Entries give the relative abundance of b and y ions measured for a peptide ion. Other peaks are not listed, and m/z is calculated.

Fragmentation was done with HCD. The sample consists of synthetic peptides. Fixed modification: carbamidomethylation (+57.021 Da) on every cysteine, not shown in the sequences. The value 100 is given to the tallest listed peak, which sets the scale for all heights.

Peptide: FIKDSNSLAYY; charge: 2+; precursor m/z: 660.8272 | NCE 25
182.081 28 y_1
261.160 7 b_2
345.145 73 y_2
396.698 4 b_7^2+
416.182 5 y_3
453.240 10 b_8^2+
488.759 15 b_9^2+
504.282 3 b_4
570.290 3 b_10^2+
705.357 4 b_6
792.389 17 b_7
905.473 19 b_8
976.510 100 b_9
1060.495 15 y_9
1139.573 15 b_10

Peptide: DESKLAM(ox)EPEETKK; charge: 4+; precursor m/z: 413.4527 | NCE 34
126.090 3 y_3^3+
147.113 75 y_1
188.631 18 y_3^2+
244.469 7 y_6^3+
245.077 34 b_2
275.208 21 y_2
366.200 100 y_6^2+
376.255 30 y_3
396.184 3 b_7^2+
469.578 11 y_12^3+
504.239 12 y_8^2+
505.298 40 y_4
539.758 14 y_9^2+
596.300 13 y_10^2+
634.341 28 y_5
644.325 8 b_6
660.347 4 y_11^2+
731.393 70 y_6
860.436 9 y_7

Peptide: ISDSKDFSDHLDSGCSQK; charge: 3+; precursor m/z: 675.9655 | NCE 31
147.113 51 y_1
201.123 41 b_2
275.171 10 y_2
316.150 6 b_3
362.203 22 y_3
516.232 17 y_9^2+
522.234 6 y_4
566.749 31 b_10^2+
579.255 19 y_5
617.262 10 y_11^2+
623.291 15 b_11^2+
646.304 13 b_6
666.288 51 y_6
680.804 13 b_12^2+
690.796 21 y_12^2+
724.320 7 b_13^2+
748.310 45 y_13^2+
752.831 6 b_14^2+
781.315 100 y_7
793.373 8 b_7
812.357 31 y_14^2+
855.873 42 y_15^2+
876.362 10 b_16^2+
894.399 60 y_8
913.386 33 y_16^2+
940.392 7 b_17^2+
956.903 81 y_17^2+
995.432 22 b_9
1031.458 25 y_9
1146.484 10 y_10
1233.516 11 y_11
1380.585 10 y_12
1495.612 9 y_13

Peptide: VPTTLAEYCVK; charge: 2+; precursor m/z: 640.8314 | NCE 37
147.113 29 y_1
197.128 46 b_2
246.181 27 y_2
298.176 25 b_3
399.224 7 b_4
406.212 84 y_3
441.723 2 y_7^2+
512.308 2 b_5
569.275 84 y_4
583.345 2 b_6
591.297 10 y_10^2+
698.318 46 y_5
712.388 4 b_7
769.355 100 y_6
882.439 47 y_7
983.487 60 y_8
1084.534 51 y_9
1181.587 7 y_10

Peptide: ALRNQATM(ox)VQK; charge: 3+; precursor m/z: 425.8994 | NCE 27
147.113 30 y_1
185.128 9 b_2
261.141 6 y_4^2+
275.171 8 y_2
292.169 24 b_5^2+
311.665 16 y_5^2+
374.240 18 y_3
378.212 8 b_7^2+
455.272 20 b_4
501.263 8 b_9^2+
521.275 40 y_4
546.285 62 y_9^2+
565.293 7 b_10^2+
583.331 43 b_5
602.827 28 y_10^2+
622.323 100 y_5
654.368 18 b_6
693.360 21 y_6